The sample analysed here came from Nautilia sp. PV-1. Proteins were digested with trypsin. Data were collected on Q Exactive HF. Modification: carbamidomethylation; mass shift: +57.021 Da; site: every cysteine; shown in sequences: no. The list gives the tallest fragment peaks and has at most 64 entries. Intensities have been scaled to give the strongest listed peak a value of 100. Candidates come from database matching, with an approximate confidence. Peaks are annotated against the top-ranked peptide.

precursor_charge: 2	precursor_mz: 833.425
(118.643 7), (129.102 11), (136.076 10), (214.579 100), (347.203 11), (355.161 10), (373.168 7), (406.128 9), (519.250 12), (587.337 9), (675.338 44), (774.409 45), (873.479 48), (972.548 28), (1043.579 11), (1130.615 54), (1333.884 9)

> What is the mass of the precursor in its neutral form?
Applying (m/z − 1.00728) × 2 yields 1664.835 Da.

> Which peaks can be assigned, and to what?
1130.615: y12
873.479: y9
774.409: y8
675.338: y7
972.548: y10
519.250: y5
1043.579: y11
347.203: y3
136.076: imm(Y)
355.161: b4-H2O
373.168: b4

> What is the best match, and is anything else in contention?
DLSGYSAVVVGVGDTAR (0.99)

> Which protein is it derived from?
Glutamyl-tRNA reductase (hemA, B9L8M0, Nautilia profundicola), residues 164 to 180.

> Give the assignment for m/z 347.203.
The ion y3 accounts for m/z 347.203: the last 3 residues (TAR), charge 1+.

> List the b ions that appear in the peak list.
b4.

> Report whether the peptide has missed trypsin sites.
Count: 0.